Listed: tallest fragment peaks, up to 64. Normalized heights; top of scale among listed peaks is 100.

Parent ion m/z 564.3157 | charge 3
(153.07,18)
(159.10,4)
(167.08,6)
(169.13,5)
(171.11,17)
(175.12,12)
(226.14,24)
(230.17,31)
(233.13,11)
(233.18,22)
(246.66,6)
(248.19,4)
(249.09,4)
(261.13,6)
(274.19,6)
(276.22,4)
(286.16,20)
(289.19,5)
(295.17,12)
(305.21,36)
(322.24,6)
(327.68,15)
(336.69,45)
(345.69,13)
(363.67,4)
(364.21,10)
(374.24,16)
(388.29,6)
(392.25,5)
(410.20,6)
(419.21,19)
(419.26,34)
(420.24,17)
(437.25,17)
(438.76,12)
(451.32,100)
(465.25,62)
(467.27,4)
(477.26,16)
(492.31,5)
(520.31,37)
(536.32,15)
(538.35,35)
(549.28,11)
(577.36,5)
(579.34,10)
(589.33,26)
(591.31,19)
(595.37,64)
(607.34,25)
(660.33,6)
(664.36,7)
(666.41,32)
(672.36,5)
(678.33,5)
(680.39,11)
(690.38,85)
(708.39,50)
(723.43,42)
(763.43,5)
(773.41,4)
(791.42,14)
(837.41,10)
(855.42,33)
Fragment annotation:
m/z 451.32: y1 +K(+304.21)
m/z 538.35: y2 +S
m/z 595.37: y3 +G
m/z 666.41: y4 +A
m/z 723.43: y5 +G
m/z 419.26: b1 +(+304.21)-N
m/z 520.31: b2 +T
m/z 607.34: b3 +S
m/z 708.39: b4 +T
m/z 855.42: b5 +M(+15.99)
m/z 577.36: y3-H2O
m/z 289.19: y3-H2O(2+)
m/z 589.33: b3-H2O
m/z 690.38: b4-H2O
m/z 791.42: b5-CH4SO
m/z 837.41: b5-H2O
m/z 492.31: a2
m/z 579.34: a3
m/z 680.39: a4
m/z 171.11: internal IG
m/z 233.13: internal M(+15.99)I-CO
m/z 249.09: internal TM(+15.99)
m/z 261.13: internal M(+15.99)I
m/z 305.21: tag ion
Candidate: (+304.21)-NTSTM(+15.99)IGAGSK(+304.21)
Reliability: 99%
Other candidates: none
Theoretical neutral mass: 1689.9217 Da
Error: +2.1 ppm
Explained intensity: 57%
Precursor neutral mass: 1689.925 Da

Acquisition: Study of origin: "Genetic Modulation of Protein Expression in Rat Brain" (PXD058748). Source species: Rattus norvegicus. Sample conditions: material: whole brain. Peptides were produced with trypsin as the protease. The measurements used Orbitrap Fusion as the mass spectrometer and HCD for fragmentation.